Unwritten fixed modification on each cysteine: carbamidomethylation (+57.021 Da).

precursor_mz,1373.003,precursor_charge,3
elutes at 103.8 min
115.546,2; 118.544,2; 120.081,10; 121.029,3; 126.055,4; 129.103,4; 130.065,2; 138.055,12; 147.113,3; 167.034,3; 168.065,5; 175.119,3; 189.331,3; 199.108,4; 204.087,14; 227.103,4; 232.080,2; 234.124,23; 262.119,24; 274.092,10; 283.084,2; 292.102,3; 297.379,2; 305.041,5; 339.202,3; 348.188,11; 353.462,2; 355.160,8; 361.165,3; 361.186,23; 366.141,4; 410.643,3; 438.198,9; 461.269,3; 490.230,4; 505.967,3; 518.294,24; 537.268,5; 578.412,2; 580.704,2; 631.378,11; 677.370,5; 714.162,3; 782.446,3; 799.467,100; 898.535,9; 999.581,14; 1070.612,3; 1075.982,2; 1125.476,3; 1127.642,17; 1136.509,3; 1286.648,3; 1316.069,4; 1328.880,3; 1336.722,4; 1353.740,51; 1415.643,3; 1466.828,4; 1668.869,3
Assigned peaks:
120.081,F immonium
129.103,y1-H2O
147.113,y1
199.108,PE-CO internal
227.103,PE internal
234.124,NF-CO internal
262.119,NF internal
339.202,PALG internal
348.188,y3
355.160,PEGA internal
461.269,y4
490.230,b4
518.294,y5
631.378,y6
677.370,y14++
782.446,y8-NH3
799.467,y8
898.535,y9
999.581,y10
1070.612,y11
1127.642,y12
1336.722,y14-NH3
1353.740,y14
1466.828,y15
1668.869,y17
Leading candidate: FVENFCAITGQSLNHVLCNQDSDLPEGATVPALGLSNK via the M+1 peak
Confidence: very likely, 85%
Also possible: none of these, long shot, 15%
Modifications: only the fixed ones
Formula: C177H279N49O60S2
Theoretical neutral mass: 4114.9728 Da
Explained intensity: 69%
Bonds covered: 14 of 37
Protein match: Elongator complex protein 2 (ELP2, Q6IA86)
Protein positions: 470-507
Organism: Homo sapiens
Residues whose order the peaks leave open: F1-N4, F5-D21, S22-D23, P25-E26, P31-A32, S36-N37

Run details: The sample originates from Homo sapiens. Experimental condition: material: bladder tissue; method: LC-MS/MS, Q Exactive HF. Fragmentation: HCD.